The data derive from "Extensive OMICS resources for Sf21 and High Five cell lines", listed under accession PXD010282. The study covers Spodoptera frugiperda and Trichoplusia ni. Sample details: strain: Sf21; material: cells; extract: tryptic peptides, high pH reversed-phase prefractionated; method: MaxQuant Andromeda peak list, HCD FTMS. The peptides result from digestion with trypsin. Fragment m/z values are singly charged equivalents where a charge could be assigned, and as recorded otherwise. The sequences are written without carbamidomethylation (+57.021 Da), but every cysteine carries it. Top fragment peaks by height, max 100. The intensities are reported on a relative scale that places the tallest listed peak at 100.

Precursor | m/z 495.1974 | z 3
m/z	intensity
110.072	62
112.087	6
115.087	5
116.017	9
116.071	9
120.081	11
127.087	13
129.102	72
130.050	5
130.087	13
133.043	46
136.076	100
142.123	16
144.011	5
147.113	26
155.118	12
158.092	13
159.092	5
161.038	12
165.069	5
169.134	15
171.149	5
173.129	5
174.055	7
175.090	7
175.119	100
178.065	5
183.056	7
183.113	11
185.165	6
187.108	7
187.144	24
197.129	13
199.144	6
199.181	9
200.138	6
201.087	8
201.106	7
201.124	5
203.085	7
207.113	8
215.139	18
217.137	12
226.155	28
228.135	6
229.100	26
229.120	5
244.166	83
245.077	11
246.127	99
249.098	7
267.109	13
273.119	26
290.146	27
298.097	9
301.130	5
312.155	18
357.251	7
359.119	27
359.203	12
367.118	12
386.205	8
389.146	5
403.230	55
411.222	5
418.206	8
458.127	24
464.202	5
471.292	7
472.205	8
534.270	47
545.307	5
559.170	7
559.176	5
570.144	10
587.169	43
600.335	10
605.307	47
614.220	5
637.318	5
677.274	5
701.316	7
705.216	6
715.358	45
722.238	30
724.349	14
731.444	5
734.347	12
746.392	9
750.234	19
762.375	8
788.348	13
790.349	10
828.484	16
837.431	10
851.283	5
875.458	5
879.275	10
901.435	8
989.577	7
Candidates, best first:
* CCHEYEAMIDR 0.99
Molecular formula: C59H90N18O21S3 | Calculated monoisotopic mass: 1482.5690 Da | Error: +0.9 ppm | Intensity explained: 40% | Cleavages seen: 8 of 10 | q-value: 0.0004 | Measured neutral mass: 1482.570 Da | Residues whose order the peaks leave open: C1-H3
Fragment annotation: 175.119 (y1) | 136.076 (imm. Y) | 110.072 (imm. H) | 403.230 (y3) | 534.270 (y4) | 605.307 (y5) | 133.043 (a1) | 587.169 (b4) | 722.238 (a5) | 290.146 (y2) | 273.119 (y2-NH3) | 458.127 (b3) | 750.234 (b5) | 158.092 (y1-NH3) | 734.347 (y6) | 879.275 (b6) | 386.205 (y3-NH3) | 112.087 (imm. R-NH3) | 851.283 (a6) | 559.176 (a4)